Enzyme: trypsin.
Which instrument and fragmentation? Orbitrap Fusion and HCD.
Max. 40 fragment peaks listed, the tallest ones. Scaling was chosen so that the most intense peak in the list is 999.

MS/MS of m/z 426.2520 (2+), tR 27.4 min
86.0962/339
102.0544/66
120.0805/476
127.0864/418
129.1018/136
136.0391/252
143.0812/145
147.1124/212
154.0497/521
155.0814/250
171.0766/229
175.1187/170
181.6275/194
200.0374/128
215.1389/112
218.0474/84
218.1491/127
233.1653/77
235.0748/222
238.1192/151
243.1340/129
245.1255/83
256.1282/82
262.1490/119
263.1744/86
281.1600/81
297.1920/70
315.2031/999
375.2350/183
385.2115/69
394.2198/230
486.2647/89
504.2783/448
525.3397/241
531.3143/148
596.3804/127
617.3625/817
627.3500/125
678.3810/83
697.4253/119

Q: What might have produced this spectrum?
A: GPTAPIPAK [very strong]

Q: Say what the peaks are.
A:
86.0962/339 [imm. L/I]
102.0544/66 [n/a]
120.0805/476 [n/a]
127.0864/418 [a2]
129.1018/136 [y1-18]
136.0391/252 [n/a]
143.0812/145 [n/a]
147.1124/212 [y1]
154.0497/521 [n/a]
155.0814/250 [b2]
171.0766/229 [n/a]
175.1187/170 [n/a]
181.6275/194 [n/a]
200.0374/128 [n/a]
215.1389/112 [n/a]
218.0474/84 [n/a]
218.1491/127 [y2]
233.1653/77 [n/a]
235.0748/222 [n/a]
238.1192/151 [b3-18]
243.1340/129 [n/a]
245.1255/83 [n/a]
256.1282/82 [b3]
262.1490/119 [n/a]
263.1744/86 [y5^2]
281.1600/81 [n/a]
297.1920/70 [y3-18]
315.2031/999 [y3]
375.2350/183 [n/a]
385.2115/69 [n/a]
394.2198/230 [n/a]
486.2647/89 [n/a]
504.2783/448 [n/a]
525.3397/241 [y5]
531.3143/148 [n/a]
596.3804/127 [y6]
617.3625/817 [n/a]
627.3500/125 [n/a]
678.3810/83 [n/a]
697.4253/119 [y7]

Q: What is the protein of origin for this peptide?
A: Photosystem II repair protein PSB27-H1, chloroplastic (PSB27-1, Q9LR64), residues 146 to 154; the same sequence is also encoded elsewhere (other genes: 2).

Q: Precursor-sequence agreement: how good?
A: Using the theoretical m/z of 426.2529, one obtains an error of -2.1 ppm.

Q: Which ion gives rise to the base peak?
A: m/z 315.2031 corresponds to y3, i.e. the last 3 residues (PAK), charge 1+.